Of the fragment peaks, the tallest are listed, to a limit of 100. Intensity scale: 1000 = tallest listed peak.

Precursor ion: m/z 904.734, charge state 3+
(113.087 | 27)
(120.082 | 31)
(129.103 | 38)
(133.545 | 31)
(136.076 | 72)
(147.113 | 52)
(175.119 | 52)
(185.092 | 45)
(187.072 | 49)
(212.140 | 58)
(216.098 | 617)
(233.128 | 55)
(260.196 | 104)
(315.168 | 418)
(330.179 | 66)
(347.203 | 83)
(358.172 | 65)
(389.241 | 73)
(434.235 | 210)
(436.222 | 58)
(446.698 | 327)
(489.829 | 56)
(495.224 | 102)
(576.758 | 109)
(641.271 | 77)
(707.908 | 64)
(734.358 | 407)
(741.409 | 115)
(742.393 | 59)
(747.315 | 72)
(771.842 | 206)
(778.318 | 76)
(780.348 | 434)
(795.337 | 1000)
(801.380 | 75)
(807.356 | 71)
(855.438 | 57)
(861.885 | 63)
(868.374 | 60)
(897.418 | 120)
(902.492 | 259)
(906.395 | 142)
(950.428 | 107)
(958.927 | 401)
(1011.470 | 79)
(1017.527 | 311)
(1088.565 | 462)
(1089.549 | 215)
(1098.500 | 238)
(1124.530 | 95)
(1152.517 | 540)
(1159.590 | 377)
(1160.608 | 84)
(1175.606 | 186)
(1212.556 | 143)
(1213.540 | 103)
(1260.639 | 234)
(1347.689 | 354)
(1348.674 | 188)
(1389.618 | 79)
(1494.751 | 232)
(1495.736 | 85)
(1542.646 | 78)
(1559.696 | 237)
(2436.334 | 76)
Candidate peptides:
1. AGGSHQEQPPYPSYNSNYWNSTAR picked at isotope +1 (confidence 0.90)
Chemical formula: C118H163N35O40
Intensity explained: 48%
Cleavages seen: 12 of 23
Protein: BAG family molecular chaperone regulator 4 (BAG4, O95429)
Measured neutral mass: 2711.180 Da (M+1 peak)
Peaks accounted for: y1+ at 175.119; y3+ at 347.203; y4+ at 434.235; y6+ at 734.358; y7+ at 897.418; y8+ at 1011.470; y9+ at 1098.500; y10+ at 1212.556; y13+ at 1559.696; y13++ at 780.348; y14++ at 861.885; y16++ at 958.927; b8+ at 795.337; b9++ at 446.698; b10++ at 495.224; b11+ at 1152.517; b11++ at 576.758; b15++ at 807.356; y3-NH3+ at 330.179; y13-NH3+ at 1542.646; y13-NH3++ at 771.842; y16-NH3++ at 950.428; b8-NH3+ at 778.318; internal PS at 185.092; imm Y at 136.076

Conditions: Sample organism: Homo sapiens. Cleavage enzyme: trypsin. MS2 fragmentation method: HCD.